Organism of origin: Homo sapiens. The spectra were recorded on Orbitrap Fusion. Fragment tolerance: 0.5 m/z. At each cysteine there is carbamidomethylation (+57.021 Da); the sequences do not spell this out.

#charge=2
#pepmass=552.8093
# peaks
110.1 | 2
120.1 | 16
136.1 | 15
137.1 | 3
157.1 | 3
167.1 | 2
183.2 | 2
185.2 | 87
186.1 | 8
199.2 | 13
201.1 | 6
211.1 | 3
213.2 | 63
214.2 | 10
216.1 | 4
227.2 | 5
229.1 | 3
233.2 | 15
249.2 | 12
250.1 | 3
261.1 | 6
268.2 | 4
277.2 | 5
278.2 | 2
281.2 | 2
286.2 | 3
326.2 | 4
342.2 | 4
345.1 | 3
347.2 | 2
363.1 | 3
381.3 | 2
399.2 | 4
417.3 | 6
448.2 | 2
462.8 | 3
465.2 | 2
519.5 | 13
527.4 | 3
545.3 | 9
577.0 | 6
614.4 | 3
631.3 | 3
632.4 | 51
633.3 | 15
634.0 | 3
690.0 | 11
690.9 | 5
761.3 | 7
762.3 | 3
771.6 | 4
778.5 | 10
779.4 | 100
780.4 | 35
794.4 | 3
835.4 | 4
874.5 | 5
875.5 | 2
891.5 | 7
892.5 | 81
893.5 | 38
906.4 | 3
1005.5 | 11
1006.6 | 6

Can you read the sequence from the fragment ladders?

The precursor, m/z 552.8093 with charge state 2+, has neutral mass 1103.604 Da.

Starting from water plus a proton (19.018), the y series reads from the C-terminus:
y 286.2: +267.2 = a stretch of undetermined residues
y 417.3: +131.1 = M
y 545.3: +128.0 = K/Q
y 632.4: +87.1 = S
y 779.4: +147.0 = F
y 892.5: +113.1 = L/I
y 1005.5: +113.0 = L/I
End of the y ladder to MH+: 99.1 = V

b series, read from the N-terminus, beginning at a proton (1.007):
b2 213.2: +212.2 = maybe D + P, or L/I + V; order not shown
b3 326.2: +113.0 = L/I

Sequence with mass gaps: VLLFS(K/Q)M<gap 267.2>. Mass does not tell L from I, so L stands for either.

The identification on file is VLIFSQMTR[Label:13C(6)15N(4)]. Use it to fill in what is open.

267.2: TR[Label:13C(6)15N(4)], 267.157 by calculation
The peptide's calculated mass is 1103.604 Da.

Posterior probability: 99%
Marked peaks:
mz,ion
286.2,y2
417.3,y3
545.3,y4
632.4,y5
779.4,y6
892.5,y7
1005.5,y8
213.2,b2
326.2,b3
167.1,y1-H2O
268.2,y2-H2O
399.2,y3-H2O
527.4,y4-H2O
614.4,y5-H2O
761.3,y6-H2O
874.5,y7-H2O
185.2,y1 or a2
120.1,Imm-F
633.3,y5 iso1
780.4,y6 iso1
893.5,y7 iso1
1006.6,y8 iso1